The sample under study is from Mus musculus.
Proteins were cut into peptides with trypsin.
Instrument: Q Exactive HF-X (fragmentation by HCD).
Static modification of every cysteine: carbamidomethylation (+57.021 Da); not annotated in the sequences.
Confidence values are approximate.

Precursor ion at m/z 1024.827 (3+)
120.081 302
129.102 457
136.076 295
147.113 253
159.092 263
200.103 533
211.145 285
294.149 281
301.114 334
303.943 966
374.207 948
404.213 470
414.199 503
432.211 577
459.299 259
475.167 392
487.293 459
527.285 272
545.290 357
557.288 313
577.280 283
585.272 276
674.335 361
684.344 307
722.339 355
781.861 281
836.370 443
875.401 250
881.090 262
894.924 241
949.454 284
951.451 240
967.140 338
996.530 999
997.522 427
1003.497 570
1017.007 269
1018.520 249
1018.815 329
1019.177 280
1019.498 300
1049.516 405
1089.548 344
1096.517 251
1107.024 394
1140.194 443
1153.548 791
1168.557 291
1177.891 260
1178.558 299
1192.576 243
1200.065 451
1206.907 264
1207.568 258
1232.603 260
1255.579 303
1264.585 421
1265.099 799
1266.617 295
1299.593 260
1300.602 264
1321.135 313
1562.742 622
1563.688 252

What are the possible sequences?
SSSGLLEWDSKSDALETLGFLNHYQM[Oxidation]K (confidence 99%)

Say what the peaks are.
m/z 120.081: imm. F
m/z 129.102: y1-H2O+
m/z 136.076: imm. Y
m/z 147.113: y1+
m/z 159.092: imm. W
m/z 294.149: y2+
m/z 301.114: b4-H2O+
m/z 404.213: a5+
m/z 414.199: b5-H2O+
m/z 432.211: b5+
m/z 527.285: b6-H2O+
m/z 545.290: b6+
m/z 577.280: y9++
m/z 585.272: y4+
m/z 674.335: b7+
m/z 684.344: y11++
m/z 722.339: y5+
m/z 836.370: y6+
m/z 894.924: b17-H2O++
m/z 949.454: y7+
m/z 951.451: b18-H2O++
m/z 1003.497: precursor-CH4SO+++
m/z 1018.815: precursor-H2O+++
m/z 1049.516: y18++
m/z 1089.548: y9-CH4SO+
m/z 1096.517: y8+
m/z 1107.024: y19++
m/z 1153.548: y9+
m/z 1200.065: y20++
m/z 1255.579: y21-H2O++
m/z 1264.585: y21++
m/z 1266.617: y10+
m/z 1321.135: y22++